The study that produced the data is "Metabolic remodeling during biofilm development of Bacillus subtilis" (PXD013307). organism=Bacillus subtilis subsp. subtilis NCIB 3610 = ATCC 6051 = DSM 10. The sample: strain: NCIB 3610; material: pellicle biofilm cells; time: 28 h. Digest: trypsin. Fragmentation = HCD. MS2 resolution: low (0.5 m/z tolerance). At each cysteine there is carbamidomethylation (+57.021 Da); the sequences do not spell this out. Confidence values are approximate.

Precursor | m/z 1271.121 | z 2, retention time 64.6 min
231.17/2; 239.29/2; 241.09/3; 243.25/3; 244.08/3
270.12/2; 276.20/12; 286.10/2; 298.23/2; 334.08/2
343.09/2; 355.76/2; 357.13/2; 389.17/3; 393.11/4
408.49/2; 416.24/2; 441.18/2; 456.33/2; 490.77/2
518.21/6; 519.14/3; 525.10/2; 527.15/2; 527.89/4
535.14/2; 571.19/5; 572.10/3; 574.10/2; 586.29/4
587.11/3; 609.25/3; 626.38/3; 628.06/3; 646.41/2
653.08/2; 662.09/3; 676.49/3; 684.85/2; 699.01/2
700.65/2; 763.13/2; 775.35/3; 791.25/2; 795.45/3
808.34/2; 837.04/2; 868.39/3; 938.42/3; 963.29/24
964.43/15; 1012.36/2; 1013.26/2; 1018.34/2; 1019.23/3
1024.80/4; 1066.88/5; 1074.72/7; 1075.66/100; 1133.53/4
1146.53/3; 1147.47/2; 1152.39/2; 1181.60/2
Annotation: 276.20 (y2); 518.21 (y4); 775.35 (y6); 1152.39 (y9); 393.11 (b3); 791.25 (b6); 963.29 (b8); 519.14 (y4 13C); 964.43 (b8 13C)
Best candidate: YNDIREGDILEAFVMQEIERT
Conf.: high, 99%
Modifications: none | Formula: C110H173N29O38S | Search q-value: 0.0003 | Protein match: Translation initiation factor IF-2 (infB, P17889) | Protein positions: 696-716 | Species: Bacillus subtilis | Residues whose order the peaks leave open: Y1-D3, I4-E6, G7-D8, I9-A12, F13-M15, Q16-E17, I18-E19, R20-T21